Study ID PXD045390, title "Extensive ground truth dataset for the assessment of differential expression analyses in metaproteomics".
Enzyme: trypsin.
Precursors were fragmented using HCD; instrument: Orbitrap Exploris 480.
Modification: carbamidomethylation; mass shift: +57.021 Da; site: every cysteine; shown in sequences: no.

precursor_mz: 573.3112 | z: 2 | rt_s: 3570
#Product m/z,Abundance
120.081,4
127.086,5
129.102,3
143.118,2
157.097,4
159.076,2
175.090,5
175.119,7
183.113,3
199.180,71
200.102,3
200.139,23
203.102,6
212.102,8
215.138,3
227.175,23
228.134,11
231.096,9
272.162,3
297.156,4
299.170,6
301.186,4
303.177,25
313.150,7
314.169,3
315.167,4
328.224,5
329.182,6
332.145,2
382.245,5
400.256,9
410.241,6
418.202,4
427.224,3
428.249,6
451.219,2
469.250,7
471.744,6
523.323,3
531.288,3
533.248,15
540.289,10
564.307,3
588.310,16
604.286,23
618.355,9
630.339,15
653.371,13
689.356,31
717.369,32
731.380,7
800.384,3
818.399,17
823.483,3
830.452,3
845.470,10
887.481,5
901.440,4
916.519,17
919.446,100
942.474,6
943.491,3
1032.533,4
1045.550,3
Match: LITETGLDQR
Conf.: confident
Chemical formula: C48H84N14O18
Calculated mass: 1144.6088 Da
Explained intensity: 52%
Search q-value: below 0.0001
Neutral mass: 1144.608 Da
Explained peaks: 175.12 is y1 | 303.18 is y2 | 418.20 is y3 | 531.29 is y4 | 588.31 is y5 | 689.36 is y6 | 818.40 is y7 | 919.45 is y8 | 1032.53 is y9 | 227.18 is b2 | 328.22 is b3 | 800.38 is y7-H2O | 901.44 is y8-H2O | 451.22 is y8-H2O^2 | 199.18 is a2 | 564.31 is prec-H2O^2 | 159.08 is int TG | 203.10 is int TE-CO | 215.14 is int IT | 231.10 is int TE | 272.16 is int TGL | 332.15 is int TET
Probably co-isolated: VGTGIIAGGPM[Oxidation]R (2+, m/z 572.81): 157.10 is b2 | 315.17 is b4 | 428.25 is b5 | 533.25 is y5 | 604.29 is y6 | 717.37 is y7 | 830.45 is y8 | 887.48 is y9 | 1045.55 is y11